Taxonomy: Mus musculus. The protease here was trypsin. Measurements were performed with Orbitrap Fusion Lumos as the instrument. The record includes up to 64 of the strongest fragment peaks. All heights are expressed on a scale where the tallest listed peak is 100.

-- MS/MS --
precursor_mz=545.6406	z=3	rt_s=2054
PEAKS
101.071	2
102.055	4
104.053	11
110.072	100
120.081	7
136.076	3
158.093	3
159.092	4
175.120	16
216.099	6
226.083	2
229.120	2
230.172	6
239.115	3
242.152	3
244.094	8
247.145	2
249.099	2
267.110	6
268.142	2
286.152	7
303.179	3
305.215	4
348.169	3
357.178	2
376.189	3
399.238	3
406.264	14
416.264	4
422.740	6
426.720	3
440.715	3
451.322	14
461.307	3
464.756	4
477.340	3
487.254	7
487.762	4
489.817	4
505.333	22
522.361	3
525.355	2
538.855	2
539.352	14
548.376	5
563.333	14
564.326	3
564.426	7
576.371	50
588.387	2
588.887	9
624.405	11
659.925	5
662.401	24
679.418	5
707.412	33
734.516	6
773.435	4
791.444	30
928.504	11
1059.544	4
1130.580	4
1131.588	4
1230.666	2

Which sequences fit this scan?
[TMTpro]-TVAMHEVFLQR
Conf.: secure, 99%
Lower-ranked matches: none in contention

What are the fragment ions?
imm. Q	101.071
imm. E	102.055
imm. M	104.053
imm. H	110.072
imm. F	120.081
y1-NH3	158.093
y1	175.120
int EV	229.120
int HE-CO	239.115
int LQ	242.152
int VF	247.145
int HE-H2O	249.099
int HE	267.110
y2-NH3	286.152
y2	303.179
cleaved tag	305.215
int EVF	376.189
y3-NH3	399.238
b1	406.264
y3	416.264
b5++	422.740
y7++	464.756
a2	477.340
b2	505.333
a3	548.376
y4	563.333
b3	576.371
y5	662.401
a4	679.418
b4	707.412
y6-H2O	773.435
y6	791.444
y7	928.504
y8	1059.544
y9	1130.580
y9 13C	1131.588

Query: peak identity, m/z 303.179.
m/z 303.179 is labelled y2, which refers to the last 2 residues (QR), charge 1+.

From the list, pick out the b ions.
b1, b2, b3, b4 and b5.